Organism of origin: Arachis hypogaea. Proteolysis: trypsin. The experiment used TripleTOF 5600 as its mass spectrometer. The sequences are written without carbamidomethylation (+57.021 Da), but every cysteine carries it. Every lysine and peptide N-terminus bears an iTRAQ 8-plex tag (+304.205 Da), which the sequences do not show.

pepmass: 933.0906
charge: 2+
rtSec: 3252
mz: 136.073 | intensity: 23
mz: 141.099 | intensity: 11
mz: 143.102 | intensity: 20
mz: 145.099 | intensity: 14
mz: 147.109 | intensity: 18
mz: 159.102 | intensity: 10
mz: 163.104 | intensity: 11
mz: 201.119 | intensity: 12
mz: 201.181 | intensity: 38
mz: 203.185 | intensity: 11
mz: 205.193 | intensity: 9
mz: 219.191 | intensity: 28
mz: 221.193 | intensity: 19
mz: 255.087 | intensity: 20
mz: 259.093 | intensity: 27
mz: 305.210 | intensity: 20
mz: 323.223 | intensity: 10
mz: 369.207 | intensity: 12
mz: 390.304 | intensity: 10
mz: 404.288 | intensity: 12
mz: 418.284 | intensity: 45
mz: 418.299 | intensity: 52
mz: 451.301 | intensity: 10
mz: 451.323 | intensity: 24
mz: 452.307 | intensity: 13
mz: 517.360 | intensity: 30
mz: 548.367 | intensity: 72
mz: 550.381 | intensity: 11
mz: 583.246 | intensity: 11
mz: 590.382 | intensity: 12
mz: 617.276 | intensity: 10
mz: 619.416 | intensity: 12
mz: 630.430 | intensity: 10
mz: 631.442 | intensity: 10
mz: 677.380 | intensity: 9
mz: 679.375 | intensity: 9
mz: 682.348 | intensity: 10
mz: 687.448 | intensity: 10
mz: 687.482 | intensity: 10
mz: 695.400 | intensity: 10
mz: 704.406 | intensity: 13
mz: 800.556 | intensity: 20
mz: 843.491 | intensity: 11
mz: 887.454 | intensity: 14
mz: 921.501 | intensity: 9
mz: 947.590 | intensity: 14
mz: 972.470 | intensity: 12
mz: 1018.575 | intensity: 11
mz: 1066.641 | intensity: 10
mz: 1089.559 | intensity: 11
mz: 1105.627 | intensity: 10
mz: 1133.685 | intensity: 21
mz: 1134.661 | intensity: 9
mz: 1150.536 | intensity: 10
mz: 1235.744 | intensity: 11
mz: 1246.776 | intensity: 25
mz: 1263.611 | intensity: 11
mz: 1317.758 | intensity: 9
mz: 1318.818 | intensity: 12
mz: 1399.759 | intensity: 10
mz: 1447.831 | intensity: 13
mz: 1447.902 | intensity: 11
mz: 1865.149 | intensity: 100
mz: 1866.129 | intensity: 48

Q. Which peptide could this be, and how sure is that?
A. IVLGLFGEIAPK
Certainty: near certain, 99%

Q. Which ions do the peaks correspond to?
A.
ion	m/z
a1	390.30
b1	418.30
y1	451.32
b2	517.36
y2	548.37
y3	619.42
b4	687.48
b5	800.56
b8	1133.69
y9	1235.74
b9	1246.78
y11	1447.90

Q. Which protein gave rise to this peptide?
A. peptidylprolyl isomerase (Ahy_B06g080826, A0A444YJ22), residues 114 to 125 (not unique: other genes encoding it, 1).

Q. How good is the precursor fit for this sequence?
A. Against the calculated m/z of 933.0896, the error is +1.0 ppm.

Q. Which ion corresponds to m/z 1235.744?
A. The ion at m/z 1235.744 is y9, corresponding to the last 9 residues (GLFGEIAPK), charge 1+.